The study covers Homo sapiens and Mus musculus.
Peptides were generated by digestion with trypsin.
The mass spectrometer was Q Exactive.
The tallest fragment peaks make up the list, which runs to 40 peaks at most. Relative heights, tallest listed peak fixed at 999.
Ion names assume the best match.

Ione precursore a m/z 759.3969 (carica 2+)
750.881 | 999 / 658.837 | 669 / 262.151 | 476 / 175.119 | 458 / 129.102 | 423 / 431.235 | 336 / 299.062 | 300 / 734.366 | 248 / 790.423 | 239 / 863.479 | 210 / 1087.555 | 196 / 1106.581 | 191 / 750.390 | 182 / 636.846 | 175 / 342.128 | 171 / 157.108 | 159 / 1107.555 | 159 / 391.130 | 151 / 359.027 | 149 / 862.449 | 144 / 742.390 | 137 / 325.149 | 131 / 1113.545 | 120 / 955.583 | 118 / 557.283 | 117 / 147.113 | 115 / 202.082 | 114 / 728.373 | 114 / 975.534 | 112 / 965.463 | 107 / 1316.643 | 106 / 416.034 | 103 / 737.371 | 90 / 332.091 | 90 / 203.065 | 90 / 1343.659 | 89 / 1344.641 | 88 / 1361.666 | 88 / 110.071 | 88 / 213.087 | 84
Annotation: y1 +R = 175.119, y4 +AAN = 431.235, y7 +PAE = 728.373, y13 = 1361.666, b7 = 790.423, b10 +PAE = 1087.555, b13 +AAN = 1343.659, y1-H2O = 157.108, y13-NH3 = 1344.641, precursor-H2O++ = 750.390, precursor-NH3++ = 750.881
Match: RFQGSTLPAEAANR
Chance of being right: 90%
Precursor mass error: +3.0 ppm; Explained intensity: 36%; Cleavages seen: 4 of 13; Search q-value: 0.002; From protein: Trafficking protein particle complex subunit 9 (TRAPPC9, Q96Q05); Organism: Homo sapiens; Stretches of unproven order: F2-L7, P8-E10, A11-N13